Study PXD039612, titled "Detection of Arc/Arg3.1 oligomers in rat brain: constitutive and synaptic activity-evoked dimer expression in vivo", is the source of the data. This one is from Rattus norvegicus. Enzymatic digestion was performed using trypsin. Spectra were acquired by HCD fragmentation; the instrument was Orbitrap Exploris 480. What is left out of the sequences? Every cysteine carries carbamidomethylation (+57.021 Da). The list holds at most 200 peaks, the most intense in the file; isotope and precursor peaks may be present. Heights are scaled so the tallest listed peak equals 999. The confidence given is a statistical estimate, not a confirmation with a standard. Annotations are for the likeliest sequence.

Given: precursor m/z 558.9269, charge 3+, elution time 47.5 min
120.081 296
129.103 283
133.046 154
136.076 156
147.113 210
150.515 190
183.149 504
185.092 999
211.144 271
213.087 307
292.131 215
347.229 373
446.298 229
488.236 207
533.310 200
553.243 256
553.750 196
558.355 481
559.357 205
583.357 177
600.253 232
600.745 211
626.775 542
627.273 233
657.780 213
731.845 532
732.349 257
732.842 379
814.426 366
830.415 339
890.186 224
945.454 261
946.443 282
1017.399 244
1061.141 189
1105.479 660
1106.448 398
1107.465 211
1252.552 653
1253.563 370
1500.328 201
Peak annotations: y1 +K 147.113, y3 +TV 347.229, y4 +V 446.298, y5 +H 583.357, y7 +CS 830.415, y8 +D 945.454, y9 +C 1105.479, y9(2+) 553.243, y10 +F 1252.552, y10(2+) 626.775, y12(2+) +PL 731.845, y12(3+) 488.236, b2 +DP 213.087, y1-18 129.103, b3-18 292.131, a2 185.092, internal PL-28 183.149, internal PL 211.144, immonium F 120.081, y10(2+) 13C 627.273, y12(2+) 13C 732.349, y10 13C 1253.563
Proposed peptide: DPPLFCDCSHVTVK (prob. 99%)
Mods: only the fixed ones
Elemental formula: C72H111N19O23S2
Precursor mass error: +2.8 ppm
Intensity explained: 63%
Species: Rattus norvegicus
Precursor neutral mass: 1673.759 Da
Residues whose order the peaks leave open: D1-P2, P3-L4, C8-S9, T12-V13